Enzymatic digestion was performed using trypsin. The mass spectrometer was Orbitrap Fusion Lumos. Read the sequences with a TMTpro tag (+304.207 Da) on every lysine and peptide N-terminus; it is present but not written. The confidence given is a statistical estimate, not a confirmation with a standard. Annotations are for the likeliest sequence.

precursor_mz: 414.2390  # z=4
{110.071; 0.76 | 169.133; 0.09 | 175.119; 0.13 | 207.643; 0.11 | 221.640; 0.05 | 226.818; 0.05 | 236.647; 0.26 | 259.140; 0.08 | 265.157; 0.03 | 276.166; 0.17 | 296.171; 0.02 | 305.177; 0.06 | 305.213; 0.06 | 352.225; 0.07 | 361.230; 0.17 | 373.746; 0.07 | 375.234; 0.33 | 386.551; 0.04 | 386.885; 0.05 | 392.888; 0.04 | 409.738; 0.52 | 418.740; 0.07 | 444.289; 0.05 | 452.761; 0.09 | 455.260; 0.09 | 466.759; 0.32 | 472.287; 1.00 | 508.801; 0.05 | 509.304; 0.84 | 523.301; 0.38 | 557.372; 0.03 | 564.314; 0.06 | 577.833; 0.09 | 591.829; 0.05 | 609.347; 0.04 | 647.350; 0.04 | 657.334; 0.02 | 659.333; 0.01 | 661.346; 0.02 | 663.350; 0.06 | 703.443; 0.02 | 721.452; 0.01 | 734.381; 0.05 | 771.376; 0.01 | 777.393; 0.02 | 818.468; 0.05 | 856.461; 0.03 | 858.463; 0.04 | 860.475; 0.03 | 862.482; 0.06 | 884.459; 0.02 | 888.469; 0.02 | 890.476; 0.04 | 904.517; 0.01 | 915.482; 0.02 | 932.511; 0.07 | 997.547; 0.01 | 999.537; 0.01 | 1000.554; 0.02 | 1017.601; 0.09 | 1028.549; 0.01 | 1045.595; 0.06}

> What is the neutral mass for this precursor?
Multiplying (m/z − 1.00728) by 4 gives a neutral mass of 1652.927 Da.

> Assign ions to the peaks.
175.119 [y1]; 276.166 [y2]; 375.234 [y3]; 472.287 [y4]; 236.647 [y4++]; 609.347 [y5]; 305.177 [y5++]; 418.740 [y8++]; 703.443 [b3]; 352.225 [b3++]; 818.468 [b4]; 409.738 [b4++]; 932.511 [b6]; 466.759 [b6++]; 1045.595 [b7]; 523.301 [b7++]; 591.829 [b8++]; 259.140 [y2-NH3]; 455.260 [y4-NH3]; 296.171 [y5-H2O++]; 557.372 [b2-NH3]; 858.463 [b5-NH3]; 915.482 [b6-NH3]; 904.517 [a6]; 1017.601 [a7]; 110.071 [immonium H]; 305.213 [tag ion]

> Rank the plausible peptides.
{"RIEN[Deamidated]GGLHPVTR": 0.99}

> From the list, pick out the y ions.
y1, y2, y3, y4, y5 and y8.